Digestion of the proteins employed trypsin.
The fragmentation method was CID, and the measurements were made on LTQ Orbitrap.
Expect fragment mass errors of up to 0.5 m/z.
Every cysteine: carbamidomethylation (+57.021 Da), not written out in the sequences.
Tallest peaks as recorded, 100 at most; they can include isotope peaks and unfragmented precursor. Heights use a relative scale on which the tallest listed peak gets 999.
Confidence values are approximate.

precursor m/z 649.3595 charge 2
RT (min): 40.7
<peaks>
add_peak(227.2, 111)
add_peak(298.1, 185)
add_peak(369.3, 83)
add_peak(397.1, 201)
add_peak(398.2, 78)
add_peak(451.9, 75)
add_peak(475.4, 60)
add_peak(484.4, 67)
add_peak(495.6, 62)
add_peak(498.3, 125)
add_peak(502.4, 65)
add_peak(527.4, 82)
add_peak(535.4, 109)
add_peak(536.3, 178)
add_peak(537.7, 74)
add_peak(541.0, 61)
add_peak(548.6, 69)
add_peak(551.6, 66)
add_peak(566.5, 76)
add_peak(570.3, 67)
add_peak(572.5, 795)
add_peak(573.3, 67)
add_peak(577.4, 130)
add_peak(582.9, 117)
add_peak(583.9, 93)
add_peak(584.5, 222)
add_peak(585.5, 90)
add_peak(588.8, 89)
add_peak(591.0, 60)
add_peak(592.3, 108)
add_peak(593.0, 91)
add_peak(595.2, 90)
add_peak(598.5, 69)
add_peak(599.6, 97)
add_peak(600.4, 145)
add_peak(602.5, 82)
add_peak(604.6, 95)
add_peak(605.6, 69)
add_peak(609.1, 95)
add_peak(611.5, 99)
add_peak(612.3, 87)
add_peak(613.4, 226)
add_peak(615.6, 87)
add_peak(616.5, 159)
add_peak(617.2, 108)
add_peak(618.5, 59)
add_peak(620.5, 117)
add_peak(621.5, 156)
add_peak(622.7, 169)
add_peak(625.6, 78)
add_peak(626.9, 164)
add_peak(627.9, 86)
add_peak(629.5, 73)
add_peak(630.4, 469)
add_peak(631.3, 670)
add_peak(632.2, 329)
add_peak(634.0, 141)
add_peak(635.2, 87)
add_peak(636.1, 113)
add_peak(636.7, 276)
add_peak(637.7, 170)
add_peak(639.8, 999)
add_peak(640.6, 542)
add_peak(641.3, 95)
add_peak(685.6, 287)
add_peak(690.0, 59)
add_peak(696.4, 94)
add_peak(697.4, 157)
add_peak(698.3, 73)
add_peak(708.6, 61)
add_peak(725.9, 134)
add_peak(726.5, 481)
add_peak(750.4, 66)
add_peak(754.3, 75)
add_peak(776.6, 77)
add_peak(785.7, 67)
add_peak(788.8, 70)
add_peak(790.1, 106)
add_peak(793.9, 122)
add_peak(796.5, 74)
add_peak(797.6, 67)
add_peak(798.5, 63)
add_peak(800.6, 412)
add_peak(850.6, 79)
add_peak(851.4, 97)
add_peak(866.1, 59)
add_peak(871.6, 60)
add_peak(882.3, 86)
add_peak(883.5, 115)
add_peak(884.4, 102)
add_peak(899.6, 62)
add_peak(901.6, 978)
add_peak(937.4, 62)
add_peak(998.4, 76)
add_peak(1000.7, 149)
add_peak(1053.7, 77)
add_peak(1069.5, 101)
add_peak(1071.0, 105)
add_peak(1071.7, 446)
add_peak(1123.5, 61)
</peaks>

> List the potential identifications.
IIAVTDLPNGER
P(correct): 99%

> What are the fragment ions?
y4 475.4
y5 +P 572.5
y6 +L 685.6
y7 +D 800.6
y8 +T 901.6
y9 +V 1000.7
y10 +A 1071.7
b2 +II 227.2
b5 +AVT 498.3
b6 +D 613.4
b7 +L 726.5
b11 1123.5
y8-H2O 883.5
y10-H2O 1053.7
b7-H2O 708.6

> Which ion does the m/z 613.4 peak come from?
That peak, m/z 613.4, is b6: the first 6 residues (IIAVTD), charge 1+.

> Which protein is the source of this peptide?
dolichyl-diphosphooligosaccharide--protein glycotransferase (Tb05.28F8.510, Q57W34), residues 570 to 581.

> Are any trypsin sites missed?
No missed sites.

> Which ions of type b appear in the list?
b2, b5, b6, b7 and b11.